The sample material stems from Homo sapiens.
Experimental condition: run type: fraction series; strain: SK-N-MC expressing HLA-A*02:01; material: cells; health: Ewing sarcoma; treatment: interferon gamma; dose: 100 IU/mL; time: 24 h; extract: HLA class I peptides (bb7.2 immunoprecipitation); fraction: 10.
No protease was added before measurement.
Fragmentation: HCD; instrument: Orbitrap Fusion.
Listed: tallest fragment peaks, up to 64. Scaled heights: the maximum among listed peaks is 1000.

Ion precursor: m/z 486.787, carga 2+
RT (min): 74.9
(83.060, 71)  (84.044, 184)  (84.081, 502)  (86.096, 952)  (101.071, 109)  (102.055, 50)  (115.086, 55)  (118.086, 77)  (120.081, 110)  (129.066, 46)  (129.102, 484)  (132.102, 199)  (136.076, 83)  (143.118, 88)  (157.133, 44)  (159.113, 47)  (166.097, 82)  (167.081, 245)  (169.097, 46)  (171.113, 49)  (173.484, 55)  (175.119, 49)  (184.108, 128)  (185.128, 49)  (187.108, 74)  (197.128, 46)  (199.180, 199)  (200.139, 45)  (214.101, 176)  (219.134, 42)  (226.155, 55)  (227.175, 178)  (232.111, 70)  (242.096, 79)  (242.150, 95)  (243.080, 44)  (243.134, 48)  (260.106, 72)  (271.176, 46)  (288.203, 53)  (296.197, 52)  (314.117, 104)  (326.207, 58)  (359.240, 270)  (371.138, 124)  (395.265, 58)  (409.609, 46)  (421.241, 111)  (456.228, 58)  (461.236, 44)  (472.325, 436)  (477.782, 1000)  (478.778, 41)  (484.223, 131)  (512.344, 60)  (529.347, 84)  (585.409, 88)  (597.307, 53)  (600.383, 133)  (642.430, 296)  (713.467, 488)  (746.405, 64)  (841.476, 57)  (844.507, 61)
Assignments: Q-NH3 immonium (84.044), L/I immonium (86.096), a(1) (101.071), int. AG (129.066), y(1) (132.102), int. GL-CO (143.118), int. LA-CO (157.133), int. GL (171.113), int. LA (185.128), int. LL-CO (199.180), int. LL (227.175), a(2) (232.111), b(2)-H2O (242.096), int. AGL (242.150), b(2)-NH3 (243.080), b(2) (260.106), y(2)-NH3 (271.176), y(2) (288.203), b(3)-NH3 (314.117), y(3) (359.240), b(4)-NH3 (371.138), b(8)++ (421.241), y(4) (472.325), precursor-H2O++ (477.782), b(5)-NH3 (484.223), y(5) (585.409), b(6)-NH3 (597.307), y(6) (642.430), y(7) (713.467), b(8) (841.476), y(8) (844.507)
Likeliest peptide: QMAGLLARL (0.99)
Modifications: none
Chemical formula: C42H77N13O11S
Calculated mass: 971.5586 Da
Bonds covered: 8 of 8
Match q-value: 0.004
Source protein: Replication factor C subunit 2 (RFC2, P35250)
Protein positions: 336-344
Taxon: Homo sapiens
Measured neutral mass: 971.559 Da
Residues whose order the peaks leave open: none